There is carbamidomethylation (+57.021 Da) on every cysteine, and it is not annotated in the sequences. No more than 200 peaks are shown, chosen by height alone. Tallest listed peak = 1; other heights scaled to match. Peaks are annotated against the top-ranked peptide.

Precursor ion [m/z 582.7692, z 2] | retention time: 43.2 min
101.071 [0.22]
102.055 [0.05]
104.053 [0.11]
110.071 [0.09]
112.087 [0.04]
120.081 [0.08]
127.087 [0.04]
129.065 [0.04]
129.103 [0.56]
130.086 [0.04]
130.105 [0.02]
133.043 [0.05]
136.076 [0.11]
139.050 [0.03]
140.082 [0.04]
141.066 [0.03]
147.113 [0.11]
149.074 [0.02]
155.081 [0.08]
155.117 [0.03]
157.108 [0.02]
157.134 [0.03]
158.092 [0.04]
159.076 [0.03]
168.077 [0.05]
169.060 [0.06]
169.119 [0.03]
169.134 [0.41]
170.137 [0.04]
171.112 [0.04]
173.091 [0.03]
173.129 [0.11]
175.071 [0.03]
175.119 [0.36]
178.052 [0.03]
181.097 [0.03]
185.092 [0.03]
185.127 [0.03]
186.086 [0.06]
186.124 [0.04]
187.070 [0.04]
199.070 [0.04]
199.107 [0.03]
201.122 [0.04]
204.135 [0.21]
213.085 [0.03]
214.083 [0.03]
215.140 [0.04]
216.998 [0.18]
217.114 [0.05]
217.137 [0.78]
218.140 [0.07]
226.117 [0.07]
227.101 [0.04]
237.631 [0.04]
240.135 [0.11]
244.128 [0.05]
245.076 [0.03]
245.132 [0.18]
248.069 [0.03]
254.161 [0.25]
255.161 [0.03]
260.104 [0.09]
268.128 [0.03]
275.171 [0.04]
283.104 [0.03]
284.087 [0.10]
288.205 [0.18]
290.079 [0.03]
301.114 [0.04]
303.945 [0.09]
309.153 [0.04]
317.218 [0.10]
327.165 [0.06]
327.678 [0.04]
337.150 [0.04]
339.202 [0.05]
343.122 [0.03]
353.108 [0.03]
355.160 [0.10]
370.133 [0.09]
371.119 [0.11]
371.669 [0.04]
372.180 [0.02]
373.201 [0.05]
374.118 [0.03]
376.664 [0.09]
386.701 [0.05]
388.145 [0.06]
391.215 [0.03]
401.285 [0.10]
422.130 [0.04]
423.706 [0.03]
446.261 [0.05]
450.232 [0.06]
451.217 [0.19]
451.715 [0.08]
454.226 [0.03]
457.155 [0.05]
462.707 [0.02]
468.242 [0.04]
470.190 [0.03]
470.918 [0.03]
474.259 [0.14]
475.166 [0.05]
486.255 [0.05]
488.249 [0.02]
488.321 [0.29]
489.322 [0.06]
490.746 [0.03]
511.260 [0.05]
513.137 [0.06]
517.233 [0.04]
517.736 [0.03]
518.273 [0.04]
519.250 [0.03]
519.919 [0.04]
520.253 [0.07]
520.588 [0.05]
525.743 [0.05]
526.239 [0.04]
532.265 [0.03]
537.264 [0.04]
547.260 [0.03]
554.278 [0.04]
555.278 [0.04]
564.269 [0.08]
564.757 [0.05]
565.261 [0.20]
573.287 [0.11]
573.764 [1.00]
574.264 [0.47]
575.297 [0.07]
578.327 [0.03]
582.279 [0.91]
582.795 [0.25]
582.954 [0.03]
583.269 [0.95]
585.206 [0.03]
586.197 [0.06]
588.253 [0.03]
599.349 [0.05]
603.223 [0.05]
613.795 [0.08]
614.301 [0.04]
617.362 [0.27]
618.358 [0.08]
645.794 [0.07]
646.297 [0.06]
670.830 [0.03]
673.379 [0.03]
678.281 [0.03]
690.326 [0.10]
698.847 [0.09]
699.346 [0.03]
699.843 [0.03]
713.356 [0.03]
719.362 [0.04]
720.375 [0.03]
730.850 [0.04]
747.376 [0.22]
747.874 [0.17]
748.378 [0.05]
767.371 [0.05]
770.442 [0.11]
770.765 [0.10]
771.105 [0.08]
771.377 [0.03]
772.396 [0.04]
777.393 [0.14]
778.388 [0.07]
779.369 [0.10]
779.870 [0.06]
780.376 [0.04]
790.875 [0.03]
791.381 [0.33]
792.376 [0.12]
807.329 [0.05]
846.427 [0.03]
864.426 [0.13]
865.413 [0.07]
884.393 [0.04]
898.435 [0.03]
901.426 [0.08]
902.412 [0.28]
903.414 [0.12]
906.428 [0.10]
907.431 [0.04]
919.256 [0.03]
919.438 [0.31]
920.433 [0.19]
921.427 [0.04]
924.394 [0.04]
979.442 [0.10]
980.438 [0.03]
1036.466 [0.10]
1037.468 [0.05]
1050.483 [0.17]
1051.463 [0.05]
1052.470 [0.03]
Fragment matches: y(1) at 175.119; y(2) at 288.205; y(3) at 401.285; y(4) at 488.321; y(5) at 617.362; y(6) at 777.393; y(7) at 864.426; y(8) at 979.442; y(9) at 1036.466; b(2) at 186.086; b(3) at 301.114; b(4) at 388.145; y(1)-H2O at 157.108; y(5)-H2O at 599.349; y(7)-H2O at 846.427; y(7)-H2O(2+) at 423.706; b(2)-H2O at 168.077; b(2)-NH3 at 169.060; b(3)-H2O at 283.104; b(3)-NH3 at 284.087; b(4)-H2O at 370.133; b(4)-NH3 at 371.119; a(1) at 101.071; a(2) at 158.092; p-H2O(2+) at 573.764; imm E at 102.055; imm R-NH3 at 112.087; imm C(cam) at 133.043; y(4) isotope at 489.322; p-H2O(2+) isotope at 574.264; y(8) isotope at 980.438; y(9) isotope at 1037.468
Peptide candidates:
* QGDSCESIIR: near certain
Mods: only the fixed ones
Chemical formula: C45H77N15O19S
Monoisotopic mass: 1163.5241 Da
Precursor error: -0.2 ppm
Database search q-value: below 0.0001
Protein match: Leucine--tRNA ligase, cytoplasmic (Lars1, Q8BMJ2)
Location: 1091-1100
Neutral mass: 1163.524 Da
Further peaks fit a co-eluting peptide: IMQTDEEIGK/2 at m/z 582.29, with y(1) at 147.113; y(2) at 204.135; b(2) at 245.132; y(3) at 317.218; y(4) at 446.261; y(6) at 690.326; y(7) at 791.381; y(8) at 919.438; y(9) at 1050.483

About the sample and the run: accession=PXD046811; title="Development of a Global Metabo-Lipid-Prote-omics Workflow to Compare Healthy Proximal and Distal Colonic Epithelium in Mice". Species of origin: Mus musculus. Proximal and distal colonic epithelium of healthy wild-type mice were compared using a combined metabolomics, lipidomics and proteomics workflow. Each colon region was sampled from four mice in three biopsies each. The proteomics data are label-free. Experimental condition: genotype: wild type; health: healthy. Enzymatic digestion was performed using trypsin. The spectra come from Q Exactive HF-X, and fragmentation was by HCD.